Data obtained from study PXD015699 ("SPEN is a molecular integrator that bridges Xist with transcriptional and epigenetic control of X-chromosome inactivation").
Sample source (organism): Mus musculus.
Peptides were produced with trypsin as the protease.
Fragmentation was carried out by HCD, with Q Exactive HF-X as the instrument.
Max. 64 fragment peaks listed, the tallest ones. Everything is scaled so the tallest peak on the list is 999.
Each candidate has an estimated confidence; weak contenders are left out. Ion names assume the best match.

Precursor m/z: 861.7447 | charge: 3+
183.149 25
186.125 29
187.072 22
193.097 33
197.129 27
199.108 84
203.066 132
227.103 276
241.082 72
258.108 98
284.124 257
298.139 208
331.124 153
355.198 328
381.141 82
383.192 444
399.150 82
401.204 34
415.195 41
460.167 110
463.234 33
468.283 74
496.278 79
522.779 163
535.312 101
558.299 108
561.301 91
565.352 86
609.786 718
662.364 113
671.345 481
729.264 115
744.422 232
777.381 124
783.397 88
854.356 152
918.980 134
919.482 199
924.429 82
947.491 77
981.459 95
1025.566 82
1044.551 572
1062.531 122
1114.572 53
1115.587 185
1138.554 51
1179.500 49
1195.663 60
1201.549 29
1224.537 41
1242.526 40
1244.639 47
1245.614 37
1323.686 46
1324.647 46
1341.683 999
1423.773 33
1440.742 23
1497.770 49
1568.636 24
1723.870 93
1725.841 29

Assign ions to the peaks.
186.125 = y2-H2O | 187.072 = int. EG | 197.129 = int. VP | 199.108 = int. PE-CO | 203.066 = b2 | 227.103 = int. PE | 258.108 = int. QE | 284.124 = int. PEG | 298.139 = int. PEA | 331.124 = b3 | 383.192 = int. PEGV | 401.204 = int. GTEL | 460.167 = b4 | 463.234 = y4 | 522.779 = y10²⁺ | 558.299 = y11²⁺ | 662.364 = y6 | 671.345 = y13²⁺ | 729.264 = b7-H2O | 918.980 = y18²⁺ | 919.482 = y18²⁺ iso1 | 947.491 = y9 | 1044.551 = y10 | 1062.531 = y21²⁺ | 1115.587 = y11 | 1224.537 = b12-H2O | 1244.639 = y12 | 1324.647 = y13-NH3 | 1341.683 = y13 | 1440.742 = y14 | 1497.770 = y15 | 1723.870 = y17

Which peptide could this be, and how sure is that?
SDQEGTELPEGVPEAPGIDKAQMGK [99%]

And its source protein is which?
DNA-directed RNA polymerase I subunit RPA1 (Polr1a, O35134), residues 235 to 259.

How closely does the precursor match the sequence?
The expected m/z is 861.7463, making the error -1.8 ppm.

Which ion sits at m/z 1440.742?
The signal at m/z 1440.742 is annotated y14: the last 14 residues (VPEAPGIDKAQMGK), charge 1+.

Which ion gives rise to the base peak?
m/z: 1341.683 | Ion: y13 | Description: the last 13 residues (PEAPGIDKAQMGK), charge 1+